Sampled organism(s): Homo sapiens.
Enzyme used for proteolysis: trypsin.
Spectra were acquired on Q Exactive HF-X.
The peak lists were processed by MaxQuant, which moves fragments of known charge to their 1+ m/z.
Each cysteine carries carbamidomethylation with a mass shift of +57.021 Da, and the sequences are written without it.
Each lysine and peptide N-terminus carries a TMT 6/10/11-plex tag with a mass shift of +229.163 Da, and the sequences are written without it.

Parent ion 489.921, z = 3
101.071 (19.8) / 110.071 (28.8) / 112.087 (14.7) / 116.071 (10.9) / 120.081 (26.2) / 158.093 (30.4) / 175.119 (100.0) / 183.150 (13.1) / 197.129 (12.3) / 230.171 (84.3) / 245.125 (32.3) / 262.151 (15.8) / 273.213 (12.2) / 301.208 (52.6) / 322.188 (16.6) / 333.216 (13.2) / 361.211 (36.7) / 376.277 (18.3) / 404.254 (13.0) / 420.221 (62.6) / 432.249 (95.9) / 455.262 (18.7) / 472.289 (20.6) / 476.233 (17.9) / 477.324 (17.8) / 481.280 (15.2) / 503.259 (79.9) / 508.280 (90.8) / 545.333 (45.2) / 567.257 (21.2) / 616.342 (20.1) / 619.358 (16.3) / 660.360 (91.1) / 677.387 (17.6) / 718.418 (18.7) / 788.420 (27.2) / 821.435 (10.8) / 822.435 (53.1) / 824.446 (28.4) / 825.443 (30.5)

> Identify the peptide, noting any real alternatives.
- AMLDQLM[Oxidation]GTSR	0.99

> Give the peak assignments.
imm. Q = 101.071; imm. R-NH3 = 112.087; y1-NH3 = 158.093; y1 = 175.119; tag ion = 230.171; y2-NH3 = 245.125; y2 = 262.151; a1 = 273.213; b1 = 301.208; a2 = 404.254; y4 = 420.221; b2 = 432.249; y5-CH4SO = 503.259; b3 = 545.333; y5 = 567.257; y6-CH4SO = 616.342; b4 = 660.360; b5 = 788.420